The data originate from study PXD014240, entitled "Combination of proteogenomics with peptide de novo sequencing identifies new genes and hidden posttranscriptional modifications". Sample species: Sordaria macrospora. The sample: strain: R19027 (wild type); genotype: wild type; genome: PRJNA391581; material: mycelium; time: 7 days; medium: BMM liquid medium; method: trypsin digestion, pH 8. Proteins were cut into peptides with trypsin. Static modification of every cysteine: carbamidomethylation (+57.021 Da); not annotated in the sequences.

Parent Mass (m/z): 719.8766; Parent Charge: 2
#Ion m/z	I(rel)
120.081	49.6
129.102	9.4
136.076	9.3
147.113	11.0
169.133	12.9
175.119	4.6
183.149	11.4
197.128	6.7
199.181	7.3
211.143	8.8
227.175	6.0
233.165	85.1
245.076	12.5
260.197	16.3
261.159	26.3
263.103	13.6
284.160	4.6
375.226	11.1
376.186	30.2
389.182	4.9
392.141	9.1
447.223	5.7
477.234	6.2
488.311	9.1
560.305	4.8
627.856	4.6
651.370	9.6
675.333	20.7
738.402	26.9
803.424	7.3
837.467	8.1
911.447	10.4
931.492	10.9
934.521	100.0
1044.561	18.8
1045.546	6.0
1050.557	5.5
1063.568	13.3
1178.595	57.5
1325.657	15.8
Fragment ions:
y1: 147.113
y2: 260.197
y3: 375.226
y4: 488.311
y5: 651.370
y6: 738.402
y7: 837.467
y8: 934.521
y9: 1063.568
y10: 1178.595
y11: 1325.657
b2: 261.159
b3: 376.186
y1-H2O: 129.102
y9-H2O: 1045.546
a2: 233.165
internal PV-CO: 169.133
internal PV: 197.128
internal DE: 245.076
internal FD: 263.103
internal PVS: 284.160
internal PVSY: 447.223
internal PVSYL: 560.305
internal PVSYLD: 675.333
imm. F: 120.081
imm. Y: 136.076
Peptide call: IFDEPVSYLDLK
P(correct): 99%
Elemental formula: C68H103N13O21; Theoretical neutral mass: 1437.7391 Da; Precursor error: -0.3 ppm; Explained intensity: 83%; Bond coverage: 11 of 11; Precursor neutral mass: 1437.739 Da